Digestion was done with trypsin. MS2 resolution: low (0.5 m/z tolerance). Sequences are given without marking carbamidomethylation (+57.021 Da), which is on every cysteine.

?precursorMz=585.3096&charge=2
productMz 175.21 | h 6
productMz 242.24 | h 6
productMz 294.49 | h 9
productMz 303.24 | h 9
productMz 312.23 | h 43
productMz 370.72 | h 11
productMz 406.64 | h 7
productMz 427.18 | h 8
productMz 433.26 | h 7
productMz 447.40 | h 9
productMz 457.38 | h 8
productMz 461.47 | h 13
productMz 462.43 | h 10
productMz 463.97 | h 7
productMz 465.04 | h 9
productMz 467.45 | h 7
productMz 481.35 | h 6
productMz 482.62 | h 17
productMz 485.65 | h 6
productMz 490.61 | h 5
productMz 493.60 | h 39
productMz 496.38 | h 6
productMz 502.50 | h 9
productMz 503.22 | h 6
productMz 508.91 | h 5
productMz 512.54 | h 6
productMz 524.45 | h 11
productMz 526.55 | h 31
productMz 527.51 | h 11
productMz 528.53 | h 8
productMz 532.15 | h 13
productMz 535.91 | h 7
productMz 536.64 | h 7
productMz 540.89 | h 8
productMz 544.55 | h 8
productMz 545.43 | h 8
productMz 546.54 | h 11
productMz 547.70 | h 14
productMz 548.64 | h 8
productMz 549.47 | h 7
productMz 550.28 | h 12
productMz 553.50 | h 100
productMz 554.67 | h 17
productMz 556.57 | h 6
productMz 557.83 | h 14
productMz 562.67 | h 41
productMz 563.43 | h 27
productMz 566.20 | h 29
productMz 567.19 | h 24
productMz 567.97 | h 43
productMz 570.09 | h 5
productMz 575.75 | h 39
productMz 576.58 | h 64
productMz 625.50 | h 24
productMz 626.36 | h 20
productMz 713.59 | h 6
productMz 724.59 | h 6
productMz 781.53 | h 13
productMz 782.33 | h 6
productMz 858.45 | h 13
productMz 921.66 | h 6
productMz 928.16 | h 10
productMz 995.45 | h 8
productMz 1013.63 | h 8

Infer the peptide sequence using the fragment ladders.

A precursor at m/z 585.3096 with charge 2+ means a neutral mass of 1168.605 Da.

From a start of water plus a proton (19.018), the y ions read from the C-terminal end:
y1 175.21: +156.19 = R
y2 312.23: +137.02 = H
y3 427.18: +114.95 = D
y4 526.55: +99.37 = V
y5 625.50: +98.95 = V
y6 724.59: +99.09 = V
y7 781.53: +56.94 = G
Last y ion to whole peptide (MH+): 388.08 = an unassigned stretch

b series, N-terminal end first, starting from the mass of a proton (1.007):
b ion 242.24: +241.23 = a gap consistent with K/Q + L/I
b ion 858.45: +616.21 = an unassigned stretch
b ion 995.45: +137.00 = H
The last b ion falls 156.15 short of MH+ minus water, which corresponds to R

From b 242.24, y 781.53 and the neutral mass: 146.85 = a gap consistent with F, or M(+15.99)

These singly charged ions give only part of the sequence: <241.23><146.85>GVVVDHR.

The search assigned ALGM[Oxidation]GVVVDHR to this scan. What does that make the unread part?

241.23 = ALG (calculated 241.143)
146.85 = M[Oxidation] (calculated 147.035)
Peptide mass: 1168.602 Da (calculated).

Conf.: 0.99
Assigned peaks: 576.58 is parent-H2O 2+, 312.23 is y2, 493.60 is y9 2+, 526.55 is y4, 625.50 is y5, 858.45 is b9, 781.53 is y7, 527.51 is y4 isotope, 465.04 is y8 2+, 427.18 is y3, 995.45 is b10, 175.21 is y1, 724.59 is y6, 242.24 is b3